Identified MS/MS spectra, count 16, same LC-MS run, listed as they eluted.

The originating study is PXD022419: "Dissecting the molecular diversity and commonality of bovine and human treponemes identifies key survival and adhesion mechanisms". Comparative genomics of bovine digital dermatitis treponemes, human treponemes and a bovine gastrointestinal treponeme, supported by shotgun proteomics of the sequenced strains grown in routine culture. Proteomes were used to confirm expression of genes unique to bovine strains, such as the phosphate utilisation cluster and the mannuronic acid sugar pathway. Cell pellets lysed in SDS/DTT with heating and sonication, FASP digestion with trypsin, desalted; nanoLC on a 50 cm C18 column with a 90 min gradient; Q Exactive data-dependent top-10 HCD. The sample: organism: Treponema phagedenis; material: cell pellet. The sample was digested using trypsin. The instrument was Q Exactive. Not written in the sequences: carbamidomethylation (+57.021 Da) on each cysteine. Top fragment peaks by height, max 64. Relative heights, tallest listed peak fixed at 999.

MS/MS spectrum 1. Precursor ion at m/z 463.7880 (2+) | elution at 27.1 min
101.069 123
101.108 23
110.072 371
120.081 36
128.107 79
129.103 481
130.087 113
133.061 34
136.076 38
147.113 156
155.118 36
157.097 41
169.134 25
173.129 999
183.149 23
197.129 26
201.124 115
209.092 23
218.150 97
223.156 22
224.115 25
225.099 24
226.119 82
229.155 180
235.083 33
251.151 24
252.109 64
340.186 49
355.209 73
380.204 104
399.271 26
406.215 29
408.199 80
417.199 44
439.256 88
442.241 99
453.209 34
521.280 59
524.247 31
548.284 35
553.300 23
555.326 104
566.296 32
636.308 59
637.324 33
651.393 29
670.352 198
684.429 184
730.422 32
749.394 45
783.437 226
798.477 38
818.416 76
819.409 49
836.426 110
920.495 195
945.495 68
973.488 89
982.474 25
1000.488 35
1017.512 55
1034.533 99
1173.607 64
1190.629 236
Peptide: KNPLEVVK
Certainty: probable, 90%
Modified residues: none
Protein: Dicarboxylate/amino acid:cation symporter (FUT82_11555, A0A0B7GW82)
Fragment ions: 129.10 [y1-18], 684.43 [y6], 229.16 [y2-17], 147.11 [y1], 130.09 [y1-17], 226.12 [b2-17], 798.48 [y7], 101.11 [a1]
Probable co-eluting peptide: TVGVNHIDISHAK (3+), giving 201.12 [b2], 218.15 [y2], 355.21 [y3], 442.24 [y4], 555.33 [y5], 670.35 [y6], 783.44 [y7], 836.43 [b8], 920.50 [y8], 1034.53 [y9], 1173.61 [b11], 1190.63 [y11]

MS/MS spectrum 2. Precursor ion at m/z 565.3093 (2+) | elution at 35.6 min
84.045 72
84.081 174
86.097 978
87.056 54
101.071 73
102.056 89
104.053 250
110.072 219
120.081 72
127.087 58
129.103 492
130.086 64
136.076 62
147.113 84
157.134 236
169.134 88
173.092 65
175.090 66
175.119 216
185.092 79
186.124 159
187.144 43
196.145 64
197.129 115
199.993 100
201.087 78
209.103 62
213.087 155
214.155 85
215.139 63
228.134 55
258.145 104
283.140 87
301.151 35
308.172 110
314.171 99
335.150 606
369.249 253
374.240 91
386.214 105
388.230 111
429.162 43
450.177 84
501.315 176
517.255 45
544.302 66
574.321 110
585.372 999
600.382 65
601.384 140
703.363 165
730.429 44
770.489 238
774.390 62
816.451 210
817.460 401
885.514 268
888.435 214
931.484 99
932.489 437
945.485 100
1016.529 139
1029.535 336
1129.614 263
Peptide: IAELEAEVQK
Certainty: secure, 99%
Modified residues: none
Protein: Uncharacterized protein (FUT82_03250, A0AAE6M837)
Fragment ions: 86.10 [imm(L/I)], 129.10 [y1-18], 1129.61 [p], 157.13 [a2], 816.45 [y7], 84.08 [imm(K-17)], 703.36 [y6], 1016.53 [y9], 574.32 [y5], 258.15 [y2-17], 945.49 [y8], 314.17 [b3], 374.24 [y3], 102.06 [imm(E)], 147.11 [y1], 101.07 [imm(Q)], 84.05 [imm(E-18)], 130.09 [y1-17]
Probable co-eluting peptide: VPDSEVIAAAR (2+), giving 175.12 [y1], 197.13 [b2], 388.23 [y4], 501.32 [y5], 600.38 [y6], 931.48 [y9]

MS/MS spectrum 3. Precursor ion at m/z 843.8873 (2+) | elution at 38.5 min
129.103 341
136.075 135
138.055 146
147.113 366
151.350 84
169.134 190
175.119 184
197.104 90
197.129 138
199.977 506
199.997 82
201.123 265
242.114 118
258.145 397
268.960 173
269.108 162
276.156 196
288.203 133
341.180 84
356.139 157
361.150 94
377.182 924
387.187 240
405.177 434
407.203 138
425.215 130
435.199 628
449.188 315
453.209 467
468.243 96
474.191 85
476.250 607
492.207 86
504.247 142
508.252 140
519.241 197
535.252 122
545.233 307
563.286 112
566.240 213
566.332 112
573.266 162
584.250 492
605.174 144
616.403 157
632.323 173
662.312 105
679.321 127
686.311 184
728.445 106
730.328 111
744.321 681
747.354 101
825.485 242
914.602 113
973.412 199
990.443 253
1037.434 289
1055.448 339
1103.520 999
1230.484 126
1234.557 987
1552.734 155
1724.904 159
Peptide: EVSHMLQDDLNEEK
Certainty: secure, 99%
Modified residues: none
Protein: HlyC/CorC family transporter (FUT82_15075, A0A0B7GTP3)
Fragment ions: 1103.52 [y9], 1234.56 [y10], 435.20 [b4-18], 584.25 [b5], 453.21 [b4], 258.15 [y2-18], 147.11 [y1], 129.10 [y1-18], 1055.45 [b9], 1037.43 [b9-18], 201.12 [a2], 990.44 [y8], 387.19 [y3-18], 566.24 [b5-18], 973.41 [y8-17], 519.24 [y4], 276.16 [y2], 686.31 [y11^2+], 632.32 [y5], 269.11 [internal HM], 356.14 [internal SHM], 425.22 [a4], 679.32 [b6-18], 730.33 [y6-17], 747.35 [y6]

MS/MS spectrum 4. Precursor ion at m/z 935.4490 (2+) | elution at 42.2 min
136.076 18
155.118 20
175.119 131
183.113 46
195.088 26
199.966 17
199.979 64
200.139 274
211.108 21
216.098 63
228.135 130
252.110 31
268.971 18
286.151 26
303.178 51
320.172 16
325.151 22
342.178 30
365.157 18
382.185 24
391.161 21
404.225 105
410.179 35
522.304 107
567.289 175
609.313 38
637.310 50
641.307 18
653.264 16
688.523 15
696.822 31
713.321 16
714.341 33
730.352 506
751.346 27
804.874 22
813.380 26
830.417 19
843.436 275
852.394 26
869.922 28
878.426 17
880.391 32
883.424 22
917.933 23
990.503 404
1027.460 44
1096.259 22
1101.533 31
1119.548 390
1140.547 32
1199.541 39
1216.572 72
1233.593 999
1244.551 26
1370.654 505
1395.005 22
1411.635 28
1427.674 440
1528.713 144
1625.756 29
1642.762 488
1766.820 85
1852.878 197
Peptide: NINTGHNEFIYYTQR
Certainty: secure, 99%
Modified residues: none
Protein: Uracil phosphoribosyltransferase (upp, A0A0B7GS01)
Fragment ions: 1233.59 [y9], 730.35 [y5], 1370.65 [y10], 1642.76 [y13], 1427.67 [y11], 990.50 [y7], 1119.55 [y8], 843.44 [y6], 200.14 [a2], 567.29 [y4], 1528.71 [y12], 175.12 [y1], 228.14 [b2], 404.23 [y3], 1216.57 [y9-17], 216.10 [internal NT], 303.18 [y2], 637.31 [b6], 1027.46 [b9], 609.31 [a6], 410.18 [internal NTGH], 714.34 [y11^2+], 1140.55 [b10], 880.39 [b8], 252.11 [internal HN], 1101.53 [y8-18], 342.18 [b3], 869.92 [y14-17^2+], 751.35 [b7], 195.09 [internal GH], 813.38 [y13-17^2+], 852.39 [a8], 286.15 [y2-17], 325.15 [b3-17], 211.11 [b2-17], 391.16 [internal NEF], 136.08 [imm(Y)], 878.43 [y14^2+], 713.32 [y5-17]

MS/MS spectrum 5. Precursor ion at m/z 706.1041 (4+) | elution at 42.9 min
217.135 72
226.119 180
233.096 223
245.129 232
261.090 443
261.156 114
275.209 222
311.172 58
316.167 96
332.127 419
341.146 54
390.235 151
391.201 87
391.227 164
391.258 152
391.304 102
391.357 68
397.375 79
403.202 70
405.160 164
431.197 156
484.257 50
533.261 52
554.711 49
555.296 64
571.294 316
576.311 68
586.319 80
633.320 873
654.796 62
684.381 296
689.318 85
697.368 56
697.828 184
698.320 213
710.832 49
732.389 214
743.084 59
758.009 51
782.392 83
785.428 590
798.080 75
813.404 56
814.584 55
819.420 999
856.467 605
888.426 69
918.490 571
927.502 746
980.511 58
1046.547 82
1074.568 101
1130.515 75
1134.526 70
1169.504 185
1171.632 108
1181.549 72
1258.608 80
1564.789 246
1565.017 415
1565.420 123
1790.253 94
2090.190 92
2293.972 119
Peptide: MEAVVDKNDGAKPFCLQVSVGADDKK
Certainty: probable, 90%
Modified residues: only the fixed ones
Fragment ions: 819.42 [y8], 633.32 [y6], 918.49 [y9], 261.09 [b2], 332.13 [b3], 233.10 [a2], 275.21 [y2], 732.39 [y7], 405.16 [internal PFC], 431.20 [b4], 390.24 [y3], 782.39 [y14^2+], 1046.55 [y10], 1258.61 [b12], 1130.52 [b11], 403.20 [a4], 888.43 [b16^2+]

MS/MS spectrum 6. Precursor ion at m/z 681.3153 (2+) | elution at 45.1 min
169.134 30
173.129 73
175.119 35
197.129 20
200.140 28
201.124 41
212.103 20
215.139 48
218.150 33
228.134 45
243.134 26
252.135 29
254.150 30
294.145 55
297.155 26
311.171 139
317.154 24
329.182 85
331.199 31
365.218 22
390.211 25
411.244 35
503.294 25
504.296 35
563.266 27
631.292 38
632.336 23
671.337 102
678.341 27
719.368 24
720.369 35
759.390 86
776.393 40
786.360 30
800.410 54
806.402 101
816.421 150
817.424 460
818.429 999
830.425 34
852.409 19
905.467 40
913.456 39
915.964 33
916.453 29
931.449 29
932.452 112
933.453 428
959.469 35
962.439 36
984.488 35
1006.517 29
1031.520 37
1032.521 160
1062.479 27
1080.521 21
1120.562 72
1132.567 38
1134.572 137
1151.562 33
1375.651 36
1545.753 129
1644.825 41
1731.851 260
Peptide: EGIEFDPENPSK
Certainty: probable, 90%
Modified residues: none
Protein: Phospho-sugar mutase (pgcA, A0A0B7H150)
Fragment ions: 671.34 [y6], 331.20 [y3], 786.36 [y7], 1062.48 [y9]
Probable co-eluting peptide: GGITVDPSELSQR (2+), giving 175.12 [y1], 228.13 [b3], 329.18 [b4], 390.21 [y3], 503.29 [y4], 632.34 [y5], 719.37 [y6], 816.42 [y7], 931.45 [y8]

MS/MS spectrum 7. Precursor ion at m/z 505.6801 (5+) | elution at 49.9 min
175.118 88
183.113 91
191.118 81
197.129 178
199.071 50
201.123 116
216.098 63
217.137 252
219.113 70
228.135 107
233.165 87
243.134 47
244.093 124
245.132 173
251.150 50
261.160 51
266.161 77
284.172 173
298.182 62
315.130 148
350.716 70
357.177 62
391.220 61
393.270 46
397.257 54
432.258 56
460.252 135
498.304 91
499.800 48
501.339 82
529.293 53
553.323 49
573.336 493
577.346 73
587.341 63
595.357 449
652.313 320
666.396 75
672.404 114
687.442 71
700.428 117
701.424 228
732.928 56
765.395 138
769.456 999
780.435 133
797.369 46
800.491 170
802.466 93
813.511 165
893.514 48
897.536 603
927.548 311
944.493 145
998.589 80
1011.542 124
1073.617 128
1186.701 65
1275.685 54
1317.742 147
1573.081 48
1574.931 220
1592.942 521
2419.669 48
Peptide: INEAFLEDPHRPVLLNAPTLHK
Certainty: probable, 90%
Modified residues: none
Protein: Dephospho-CoA kinase (coaE, A0A0B7GXA3)
Fragment ions: 1592.94 [y14], 595.36 [y5], 1574.93 [y14-18], 284.17 [y2], 315.13 [internal NEA], 460.25 [y20^5+], 780.44 [y7], 700.43 [internal PHRPVL], 228.14 [b2], 498.30 [y4], 266.16 [y2-18], 666.40 [y6], 577.35 [y5-18], 587.34 [internal PHRPV], 298.18 [y5^2+], 357.18 [b3], 391.22 [internal PHR], 397.26 [y3], 893.51 [y8]

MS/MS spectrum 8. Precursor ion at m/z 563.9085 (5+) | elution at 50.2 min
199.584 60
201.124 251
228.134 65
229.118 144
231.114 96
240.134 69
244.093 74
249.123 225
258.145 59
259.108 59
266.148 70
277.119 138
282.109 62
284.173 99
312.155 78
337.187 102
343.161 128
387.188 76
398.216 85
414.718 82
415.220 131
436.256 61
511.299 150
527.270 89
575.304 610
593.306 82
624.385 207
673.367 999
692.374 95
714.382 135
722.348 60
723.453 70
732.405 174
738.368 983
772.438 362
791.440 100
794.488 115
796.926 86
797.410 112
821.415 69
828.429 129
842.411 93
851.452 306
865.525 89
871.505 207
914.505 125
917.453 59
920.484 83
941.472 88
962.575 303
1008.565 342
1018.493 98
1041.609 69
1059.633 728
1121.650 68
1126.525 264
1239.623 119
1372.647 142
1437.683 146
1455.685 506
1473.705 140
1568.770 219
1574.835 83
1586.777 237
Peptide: GIDTIVVDHHTPQETLPPAAVIINHK
Certainty: probable, 90%
Modified residues: none
Protein: Single-stranded-DNA-specific exonuclease RecJ (recJ, A0A0B7GSF0)
Fragment ions: 1059.63 [y10], 962.58 [y9], 624.39 [y5], 511.30 [y4], 794.49 [y7], 284.17 [y2], 865.53 [y8], 398.22 [y3], 387.19 [b4], 723.45 [y6], 258.15 [a3]
Probable co-eluting peptide: VENIDIHVVPPQGFK (3+), giving 229.12 [b2], 343.16 [b3], 673.37 [y6], 772.44 [y7], 821.42 [b7], 871.51 [y8], 920.48 [b8], 1008.57 [y9], 1121.65 [y10]

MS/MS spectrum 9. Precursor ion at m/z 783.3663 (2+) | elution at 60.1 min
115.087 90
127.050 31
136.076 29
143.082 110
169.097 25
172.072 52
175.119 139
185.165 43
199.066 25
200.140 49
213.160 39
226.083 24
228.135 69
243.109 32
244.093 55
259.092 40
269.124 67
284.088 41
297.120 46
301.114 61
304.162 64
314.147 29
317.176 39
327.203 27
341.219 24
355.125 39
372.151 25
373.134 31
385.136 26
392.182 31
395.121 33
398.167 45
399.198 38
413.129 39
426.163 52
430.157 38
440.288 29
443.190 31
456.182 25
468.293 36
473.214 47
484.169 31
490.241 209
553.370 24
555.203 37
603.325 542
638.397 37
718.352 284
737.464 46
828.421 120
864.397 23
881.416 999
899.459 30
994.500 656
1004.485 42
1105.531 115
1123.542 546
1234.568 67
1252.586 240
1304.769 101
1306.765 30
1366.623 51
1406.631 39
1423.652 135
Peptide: AAGNEEIYDIWER
Certainty: secure, 99%
Modified residues: none
Protein: Transcription elongation factor GreA (greA, A0A0B7GV08)
Fragment ions: 881.42 [y6], 994.50 [y7], 1123.54 [y8], 603.33 [y4], 718.35 [y5], 1252.59 [y9], 490.24 [y3], 175.12 [y1], 1423.65 [y11], 1105.53 [y8-18], 143.08 [b2], 115.09 [a2], 1234.57 [y9-18], 304.16 [y2], 301.11 [internal GNE], 244.09 [internal NE], 426.16 [b5-17], 172.07 [internal GN], 1366.62 [y10], 473.21 [y3-17], 297.12 [b4-17], 259.09 [internal EE], 355.13 [internal NEE-18], 1406.63 [y11-17], 430.16 [internal GNEE], 555.20 [b6-17], 243.11 [internal AGN], 392.18 [internal IYD], 373.13 [internal NEE], 443.19 [b5], 314.15 [b4], 136.08 [imm(Y)], 372.15 [internal AGNE], 226.08 [internal NE-18], 864.40 [y6-17]

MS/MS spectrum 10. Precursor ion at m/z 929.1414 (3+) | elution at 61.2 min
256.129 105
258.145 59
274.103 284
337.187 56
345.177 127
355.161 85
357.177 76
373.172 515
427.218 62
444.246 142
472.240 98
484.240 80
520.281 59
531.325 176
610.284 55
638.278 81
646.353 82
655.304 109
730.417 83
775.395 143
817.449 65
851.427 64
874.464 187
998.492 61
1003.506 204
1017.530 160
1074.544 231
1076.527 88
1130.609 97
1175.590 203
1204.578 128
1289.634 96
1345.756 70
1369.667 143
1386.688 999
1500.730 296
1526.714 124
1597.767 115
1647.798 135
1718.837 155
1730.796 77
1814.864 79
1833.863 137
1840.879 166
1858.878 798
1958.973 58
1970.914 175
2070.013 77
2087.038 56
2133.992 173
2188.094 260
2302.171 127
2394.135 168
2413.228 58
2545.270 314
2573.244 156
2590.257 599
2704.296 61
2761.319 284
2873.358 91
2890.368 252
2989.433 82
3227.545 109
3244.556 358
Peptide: LQDQLTQEQGYHTLIAESPIMLEK
Certainty: probable, 90%
Modified residues: none
Protein: GAF domain-containing protein (FUT82_07225, A0A0B7GTQ0)
Fragment ions: 2188.09 [y19], 1017.53 [y9], 1130.61 [y10], 730.42 [y6], 2070.01 [y18-17], 357.18 [b3], 817.45 [y7], 520.28 [y4], 258.15 [y2-18], 1958.97 [y17], 2087.04 [y18]
Probable co-eluting peptide: VSADVPGTVEGNPVFIYHDAFNPNTAEVEDLKDR (4+), giving 373.17 [b4], 472.24 [b5], 531.33 [y4], 646.35 [y5], 775.40 [y6], 874.46 [y7], 1003.51 [y8], 1074.54 [y9], 1175.59 [y10], 1289.63 [y11], 1386.69 [y12], 1500.73 [y13], 1647.80 [y14], 1718.84 [y15], 1833.86 [y16], 1970.91 [y17], 2133.99 [y18], 2394.14 [y20], 2590.26 [y22], 2704.30 [y23], 2761.32 [y24], 2890.37 [y25], 2989.43 [y26], 3244.56 [y29]

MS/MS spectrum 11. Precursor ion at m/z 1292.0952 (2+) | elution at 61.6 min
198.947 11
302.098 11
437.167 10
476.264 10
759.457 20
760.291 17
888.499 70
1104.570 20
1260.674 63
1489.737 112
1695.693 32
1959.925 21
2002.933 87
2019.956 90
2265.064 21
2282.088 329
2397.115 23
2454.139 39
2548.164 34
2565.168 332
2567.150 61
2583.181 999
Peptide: EGDYVPFGNDNDRTDELAVMVAR
Certainty: probable, 90%
Modified residues: none
Protein: Formate acetyltransferase (pflB, A0AAE6IX37)
Fragment ions: 2583.18 [p], 2282.09 [y20], 1489.74 [y13], 2019.96 [y18], 2002.93 [y18-17], 888.50 [y8], 1260.67 [y11], 2454.14 [y22], 1695.69 [b15], 2397.12 [y21], 2265.06 [y20-17], 1104.57 [y10], 759.46 [y7], 302.10 [b3], 476.26 [y4]

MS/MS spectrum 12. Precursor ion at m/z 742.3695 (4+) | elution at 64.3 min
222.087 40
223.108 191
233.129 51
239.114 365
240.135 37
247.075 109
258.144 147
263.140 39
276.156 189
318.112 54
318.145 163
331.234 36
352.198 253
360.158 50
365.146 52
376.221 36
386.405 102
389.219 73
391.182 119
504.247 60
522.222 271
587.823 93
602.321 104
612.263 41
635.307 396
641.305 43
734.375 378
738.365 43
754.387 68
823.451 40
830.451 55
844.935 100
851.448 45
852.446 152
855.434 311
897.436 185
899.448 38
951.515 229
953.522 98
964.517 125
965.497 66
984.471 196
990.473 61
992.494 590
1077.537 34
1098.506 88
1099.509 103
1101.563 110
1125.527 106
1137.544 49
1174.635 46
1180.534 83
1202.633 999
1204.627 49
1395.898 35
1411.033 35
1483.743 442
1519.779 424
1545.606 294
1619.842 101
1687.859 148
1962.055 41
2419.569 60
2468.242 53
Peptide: THLFENIHPIPYGVSYNSYVLMDEK
Certainty: secure, 99%
Modified residues: none
Protein: FprA family A-type flavoprotein (FUT82_13570, A0A0B7GWN0)
Fragment ions: 1202.63 [b10], 992.49 [b8], 1519.78 [b13], 635.31 [y5], 734.38 [y6], 239.11 [b2], 855.43 [b7], 522.22 [y4], 352.20 [b3], 984.47 [y8], 276.16 [y2], 897.44 [y7], 318.15 [internal PYG], 1687.86 [b15-18], 258.14 [y2-18], 391.18 [y3], 247.08 [internal MD], 1099.51 [y9 isotope], 1098.51 [y9], 504.25 [internal LFEN], 365.15 [internal SYN], 360.16 [internal LMD], 1174.64 [a10], 263.14 [internal YV], 376.22 [internal YVL]

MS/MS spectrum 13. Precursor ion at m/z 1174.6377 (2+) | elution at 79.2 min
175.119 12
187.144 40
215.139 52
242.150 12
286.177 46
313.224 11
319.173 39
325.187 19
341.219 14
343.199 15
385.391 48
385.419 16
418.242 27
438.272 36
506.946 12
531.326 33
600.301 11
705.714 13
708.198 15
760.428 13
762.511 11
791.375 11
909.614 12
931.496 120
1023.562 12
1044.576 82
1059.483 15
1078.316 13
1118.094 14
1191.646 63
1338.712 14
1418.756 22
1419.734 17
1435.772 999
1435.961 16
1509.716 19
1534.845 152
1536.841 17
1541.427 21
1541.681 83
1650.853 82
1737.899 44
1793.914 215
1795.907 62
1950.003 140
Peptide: TIALGVGSDVPFFLGNSAAIVSGR
Certainty: secure, 99%
Modified residues: none
Protein: 4-diphosphocytidyl-2-C-methyl-D-erythritol kinase (ispE, A0A0B7GUZ6)
Fragment ions: 1435.77 [y14], 1793.91 [y18], 1534.85 [y15], 1950.00 [y20], 931.50 [y10], 1044.58 [y11], 1191.65 [y12], 215.14 [b2], 286.18 [b3], 187.14 [a2], 319.17 [y3], 438.27 [b5-18], 531.33 [y5], 418.24 [y4], 1418.76 [y14-17], 343.20 [internal SAAI], 341.22 [internal ALGV], 1338.71 [y13], 760.43 [y8], 242.15 [internal ALG], 175.12 [y1]

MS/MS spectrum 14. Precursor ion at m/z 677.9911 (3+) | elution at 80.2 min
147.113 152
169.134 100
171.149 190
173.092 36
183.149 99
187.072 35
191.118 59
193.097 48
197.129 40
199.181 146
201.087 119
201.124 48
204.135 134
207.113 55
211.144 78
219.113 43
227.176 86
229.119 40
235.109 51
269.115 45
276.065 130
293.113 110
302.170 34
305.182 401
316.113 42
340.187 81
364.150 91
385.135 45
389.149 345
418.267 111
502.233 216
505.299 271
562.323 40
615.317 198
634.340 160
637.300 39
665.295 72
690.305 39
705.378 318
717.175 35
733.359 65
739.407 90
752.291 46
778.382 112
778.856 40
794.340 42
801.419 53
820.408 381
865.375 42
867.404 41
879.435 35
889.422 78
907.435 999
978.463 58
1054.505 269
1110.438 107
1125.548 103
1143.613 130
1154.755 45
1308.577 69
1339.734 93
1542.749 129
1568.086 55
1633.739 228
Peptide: LLCDLYEAFSDAESLTGK
Certainty: secure, 99%
Modified residues: only the fixed ones
Protein: Gamma-glutamyl phosphate reductase (proA, A0A0B7GY54)
Fragment ions: 305.18 [y3], 820.41 [y8], 389.15 [internal LCD], 705.38 [y7], 505.30 [y5], 1054.51 [y10], 502.23 [b4], 615.32 [b5], 634.34 [y6], 147.11 [y1], 199.18 [a2], 204.14 [y2], 276.07 [internal CD], 201.09 [internal EA], 778.38 [b6], 418.27 [y4], 293.11 [internal YE], 364.15 [internal YEA], 227.18 [b2], 889.42 [b7-18], 191.12 [internal AF-28], 978.46 [b8], 207.11 [internal FS-28], 235.11 [internal FS], 201.12 [y4-17^2+], 219.11 [internal AF], 316.11 [internal DAE], 229.12 [internal DL], 173.09 [internal EA-28], 187.07 [internal DA], 302.17 [internal SLT]

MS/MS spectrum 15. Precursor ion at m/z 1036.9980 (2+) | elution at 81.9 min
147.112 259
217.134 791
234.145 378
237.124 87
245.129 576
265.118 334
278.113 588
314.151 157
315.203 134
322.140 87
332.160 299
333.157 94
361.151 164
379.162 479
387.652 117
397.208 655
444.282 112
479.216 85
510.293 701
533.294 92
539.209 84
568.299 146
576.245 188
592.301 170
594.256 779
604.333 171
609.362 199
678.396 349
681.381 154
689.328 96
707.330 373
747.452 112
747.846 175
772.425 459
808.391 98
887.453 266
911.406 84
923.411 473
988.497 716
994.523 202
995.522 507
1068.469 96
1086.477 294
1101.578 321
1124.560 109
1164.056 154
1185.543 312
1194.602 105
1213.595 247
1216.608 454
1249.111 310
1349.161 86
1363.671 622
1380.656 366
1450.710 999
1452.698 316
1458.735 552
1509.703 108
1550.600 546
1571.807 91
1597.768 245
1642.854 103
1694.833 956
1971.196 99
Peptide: GGYTPFSFDITDYVLYSK
Certainty: secure, 99%
Modified residues: none
Protein: Beta-galactosidase (lacZ, A0A0B7GXG2)
Fragment ions: 1450.71 [y12], 1694.83 [y14], 217.13 [internal PF-28], 594.26 [internal PFSFD], 988.50 [y8], 510.29 [y4], 397.21 [y3], 1363.67 [y11], 278.11 [b3], 245.13 [internal PF], 379.16 [b4], 772.43 [y6], 1216.61 [y10], 234.15 [y2], 265.12 [internal YT], 1101.58 [y9], 332.16 [internal PFS], 887.45 [y7], 147.11 [y1], 1597.77 [y13], 609.36 [y5], 361.15 [b4-18], 314.15 [internal PFS-18], 237.12 [internal YT-28], 322.14 [internal GYT], 479.22 [internal TDYV]

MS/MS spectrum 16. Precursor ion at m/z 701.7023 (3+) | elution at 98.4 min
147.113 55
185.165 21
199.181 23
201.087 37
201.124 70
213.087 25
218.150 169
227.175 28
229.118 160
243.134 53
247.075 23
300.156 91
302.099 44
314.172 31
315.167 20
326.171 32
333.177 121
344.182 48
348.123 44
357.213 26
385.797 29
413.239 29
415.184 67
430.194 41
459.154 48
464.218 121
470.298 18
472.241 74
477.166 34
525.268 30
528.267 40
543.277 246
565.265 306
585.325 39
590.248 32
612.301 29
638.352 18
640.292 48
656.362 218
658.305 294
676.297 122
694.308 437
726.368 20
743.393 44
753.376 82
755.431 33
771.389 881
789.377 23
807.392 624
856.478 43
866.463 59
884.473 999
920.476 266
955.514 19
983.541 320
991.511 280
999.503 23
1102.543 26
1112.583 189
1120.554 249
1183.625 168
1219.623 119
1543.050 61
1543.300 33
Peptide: DLKDADIIVEAILETMDAK
Certainty: secure, 99%
Modified residues: none
Protein: 3-hydroxybutyryl-CoA dehydrogenase (hbd, A0A0B7GU11)
Fragment ions: 884.47 [b8], 771.39 [b7], 807.39 [y7], 694.31 [y6], 983.54 [b9], 565.27 [y5], 658.31 [b6], 991.51 [y9], 920.48 [y8], 1120.55 [y10], 543.28 [b5], 1112.58 [b10], 218.15 [y2], 1183.63 [b11], 229.12 [b2], 676.30 [y6-18], 333.18 [y3], 464.22 [y4], 1219.62 [y11], 300.16 [internal ADI], 753.38 [b7-18], 472.24 [b4], 201.12 [a2], 415.18 [internal DADI], 866.46 [b8-18], 147.11 [y1], 243.13 [internal LE], 640.29 [b6-18], 344.18 [internal LET], 302.10 [internal DAD], 348.12 [internal TMD], 743.39 [a7], 856.48 [a8], 430.19 [internal KDAD], 201.09 [internal EA], 477.17 [internal ETMD], 326.17 [internal LET-18], 314.17 [internal EAI], 525.27 [b5-18], 413.24 [internal ADII], 227.18 [internal II], 357.21 [b3], 1102.54 [y10-18], 247.08 [internal MD], 789.38 [y7-18], 199.18 [internal II-28], 315.17 [y3-18]